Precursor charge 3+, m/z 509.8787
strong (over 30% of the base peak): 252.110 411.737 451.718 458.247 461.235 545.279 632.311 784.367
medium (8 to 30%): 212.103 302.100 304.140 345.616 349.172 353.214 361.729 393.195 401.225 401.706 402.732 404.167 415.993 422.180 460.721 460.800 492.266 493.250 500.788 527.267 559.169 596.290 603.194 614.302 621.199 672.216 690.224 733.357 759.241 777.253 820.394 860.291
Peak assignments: 401.225 [y3], 458.247 [y4], 545.279 [y5], 632.311 [y6], 733.357 [y7], 820.394 [y8], 252.110 [b2], 621.199 [b5], 527.267 [y5-H2O], 614.302 [y6-H2O], 422.180 [b4-H3PO4], 603.194 [b5-H2O], 302.100 [b5-H2O 2+], 690.224 [b6-H2O], 345.616 [b6-H2O 2+], 777.253 [b7-H2O]
Suggested sequence: HNS(ph)TTSSTSSGGYR(+6)
Assignment confidence: favoured, 80%
Not ruled out: HNST(ph)TSSTSSGGYR(+6) (outside chance, 15%)
Too few site-determining ions to place the modification firmly.
Measured neutral mass: 1526.614 Da

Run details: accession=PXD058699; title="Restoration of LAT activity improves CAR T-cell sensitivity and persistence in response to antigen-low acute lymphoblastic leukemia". The sample material stems from Homo sapiens. Conditions of this sample: strain: Jurkat (CD22BBz CAR clone) co-incubated with NALM6; material: cells; time: 15 min co-incubation; extract: phosphopeptides (TiO2 and Fe-NTA enrichment); fraction: high pH fraction 11. Protease: trypsin. Fragmentation: HCD; instrument: Q Exactive HF-X.